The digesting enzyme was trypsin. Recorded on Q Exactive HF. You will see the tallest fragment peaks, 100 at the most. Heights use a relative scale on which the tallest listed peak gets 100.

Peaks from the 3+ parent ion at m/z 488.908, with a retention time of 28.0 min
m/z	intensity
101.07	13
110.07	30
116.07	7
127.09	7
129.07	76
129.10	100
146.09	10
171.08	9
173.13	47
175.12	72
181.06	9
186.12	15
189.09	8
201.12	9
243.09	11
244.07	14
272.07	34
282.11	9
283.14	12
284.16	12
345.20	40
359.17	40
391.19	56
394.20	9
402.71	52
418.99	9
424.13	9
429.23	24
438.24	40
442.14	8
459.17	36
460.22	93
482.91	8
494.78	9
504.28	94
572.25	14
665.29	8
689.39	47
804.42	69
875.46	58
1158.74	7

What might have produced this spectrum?
1) QC(cam)TSIAN(deam)GKITDR [high, 99%]

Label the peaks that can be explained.
175.12: y1 | 391.19: y3 | 504.28: y4 | 689.39: y6 | 345.20: y6²⁺ | 804.42: y7 | 402.71: y7²⁺ | 875.46: y8 | 438.24: y8²⁺ | 494.78: y9²⁺ | 394.20: y7-NH3²⁺ | 429.23: y8-H2O²⁺ | 272.07: b2-NH3 | 459.17: b4-H2O | 572.25: b5-H2O | 101.07: a1 | 482.91: precursor-H2O³⁺ | 171.08: int TS-H2O | 173.13: int SI-CO | 186.12: int GK | 189.09: int TS | 201.12: int SI

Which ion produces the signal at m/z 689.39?
m/z 689.39 corresponds to y6, i.e. the last 6 residues (GKITDR), charge 1+.